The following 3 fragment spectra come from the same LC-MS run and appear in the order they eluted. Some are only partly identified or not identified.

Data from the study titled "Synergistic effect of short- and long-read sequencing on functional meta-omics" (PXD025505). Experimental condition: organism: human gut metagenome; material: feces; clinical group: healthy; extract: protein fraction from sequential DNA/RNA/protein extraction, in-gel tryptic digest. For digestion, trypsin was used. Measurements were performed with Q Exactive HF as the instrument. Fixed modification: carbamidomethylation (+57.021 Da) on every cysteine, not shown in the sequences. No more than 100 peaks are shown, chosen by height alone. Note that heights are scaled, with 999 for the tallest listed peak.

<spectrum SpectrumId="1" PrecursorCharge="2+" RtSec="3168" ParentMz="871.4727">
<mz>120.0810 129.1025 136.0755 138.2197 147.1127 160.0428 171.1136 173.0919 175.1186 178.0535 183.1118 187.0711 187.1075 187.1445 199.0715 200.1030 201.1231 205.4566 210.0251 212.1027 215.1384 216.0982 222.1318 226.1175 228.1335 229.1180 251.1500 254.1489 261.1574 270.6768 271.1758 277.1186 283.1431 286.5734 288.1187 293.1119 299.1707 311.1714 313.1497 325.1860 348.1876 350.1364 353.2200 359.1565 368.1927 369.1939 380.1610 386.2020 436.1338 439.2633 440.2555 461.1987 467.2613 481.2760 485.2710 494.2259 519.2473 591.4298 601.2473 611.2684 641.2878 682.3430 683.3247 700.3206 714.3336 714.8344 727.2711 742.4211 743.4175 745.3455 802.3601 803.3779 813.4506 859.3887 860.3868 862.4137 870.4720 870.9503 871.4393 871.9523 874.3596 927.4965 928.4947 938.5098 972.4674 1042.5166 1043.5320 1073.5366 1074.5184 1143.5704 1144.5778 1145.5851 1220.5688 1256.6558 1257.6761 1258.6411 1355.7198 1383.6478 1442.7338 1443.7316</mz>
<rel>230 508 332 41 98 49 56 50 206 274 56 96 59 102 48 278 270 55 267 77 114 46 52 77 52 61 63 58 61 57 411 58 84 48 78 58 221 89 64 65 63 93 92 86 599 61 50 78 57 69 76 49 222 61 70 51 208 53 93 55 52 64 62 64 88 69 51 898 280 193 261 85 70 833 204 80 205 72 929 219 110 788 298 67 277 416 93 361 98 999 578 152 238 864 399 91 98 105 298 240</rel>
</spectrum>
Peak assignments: y1 +R (175.1186) | y8 (742.4211) | y9 +A (813.4506) | y11 +GG (927.4965) | y12 +D (1042.5166) | y13 +T (1143.5704) | y14 +I (1256.6558) | y15 +V (1355.7198) | b3 +AAG (200.1030) | b4 +V (299.1707) | b5 +S (386.2020) | b6 +V (485.2710) | y2-NH3 (271.1758) | b5-H2O (368.1927) | b6-H2O (467.2613) | internal AT (173.0919) | internal VS (187.1075) | internal IT-CO (187.1445) | internal IT (215.1384) | internal GAP (226.1175) | internal AGV (228.1335) | b5-H2O isotope (369.1939) | y11 isotope (928.4947) | y13 isotope (1144.5778) | y13 2nd isotope (1145.5851)
Top hit: AAGVSVITDGGAPGAGATIR with an M+1 precursor
Certainty: firm, 99%
Other possibilities: none found
PTMs: none | Explained intensity: 42% | Cleavages seen: 10 of 19 | Order not shown by the fragments: A1-G3, P13-I19

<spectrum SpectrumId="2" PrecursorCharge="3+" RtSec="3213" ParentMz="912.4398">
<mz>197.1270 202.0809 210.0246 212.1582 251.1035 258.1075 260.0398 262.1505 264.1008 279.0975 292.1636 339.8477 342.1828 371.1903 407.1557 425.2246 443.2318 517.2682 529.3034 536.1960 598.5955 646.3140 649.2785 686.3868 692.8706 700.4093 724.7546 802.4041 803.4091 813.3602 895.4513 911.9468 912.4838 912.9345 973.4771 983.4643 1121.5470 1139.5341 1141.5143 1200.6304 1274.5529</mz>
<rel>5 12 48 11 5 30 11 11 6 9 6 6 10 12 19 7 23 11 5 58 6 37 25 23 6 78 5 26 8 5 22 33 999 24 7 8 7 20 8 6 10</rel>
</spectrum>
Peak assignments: y2 +SR (262.1505) | y6 (646.3140) | y12 (1274.5529) | y20++ (1121.5470) | b2 +SN (202.0809) | b8 (983.4643)
Top hit: SNYKFETLQLHVGQEQADPATDSR with an M+1 precursor
Certainty: tentative, 45%
Other possibilities: SDYKFETLQLHVGQEQADPATDSR [tentative, 40%]
Different peptides fit this precursor.

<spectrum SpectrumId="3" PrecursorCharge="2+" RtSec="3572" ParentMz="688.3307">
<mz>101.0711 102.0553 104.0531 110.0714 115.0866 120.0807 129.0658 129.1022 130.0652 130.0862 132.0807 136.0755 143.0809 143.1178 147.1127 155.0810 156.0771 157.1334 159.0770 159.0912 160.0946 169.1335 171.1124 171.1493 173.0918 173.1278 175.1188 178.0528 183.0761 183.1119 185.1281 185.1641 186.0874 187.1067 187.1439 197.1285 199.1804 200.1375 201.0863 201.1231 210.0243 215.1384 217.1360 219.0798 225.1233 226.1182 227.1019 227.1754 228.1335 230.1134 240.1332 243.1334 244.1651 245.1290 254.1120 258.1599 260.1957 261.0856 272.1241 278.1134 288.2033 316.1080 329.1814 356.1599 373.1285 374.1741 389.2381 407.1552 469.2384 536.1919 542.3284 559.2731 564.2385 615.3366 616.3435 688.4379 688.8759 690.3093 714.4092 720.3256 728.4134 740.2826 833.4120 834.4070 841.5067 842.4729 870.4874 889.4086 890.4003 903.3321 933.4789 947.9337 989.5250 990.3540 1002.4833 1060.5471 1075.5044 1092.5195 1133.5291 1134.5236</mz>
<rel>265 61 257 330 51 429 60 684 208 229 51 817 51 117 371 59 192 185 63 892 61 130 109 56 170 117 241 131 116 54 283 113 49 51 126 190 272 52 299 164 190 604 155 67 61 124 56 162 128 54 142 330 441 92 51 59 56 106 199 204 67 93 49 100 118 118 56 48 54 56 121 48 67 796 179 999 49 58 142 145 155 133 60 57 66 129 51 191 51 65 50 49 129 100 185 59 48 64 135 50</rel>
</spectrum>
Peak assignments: y1 +K (147.1127) | y2 +P (244.1651) | y5 +AQ[+0.9840]D (559.2731) | y6 +M (690.3093) | y8 +AQ (889.4086) | y9 +L (1002.4833) | y10 +M (1133.5291) | b2 +EI (243.1334) | b3 +M (374.1741) | y1-H2O (129.1022) | y1-NH3 (130.0862) | b2-H2O (225.1233) | b3-H2O (356.1599) | a1 (102.0553) | a2 (215.1384) | immonium Q (101.0711) | immonium M (104.0531) | y10 isotope (1134.5236)
Top hit: EIMLAQMAQ[+0.9840]DPK
Certainty: good, 90%
Other possibilities: none found
PTMs: deamidation on Q9 | Explained intensity: 25% | Cleavages seen: 7 of 11 | Order not shown by the fragments: E1-I2, A5-Q6, A8-D10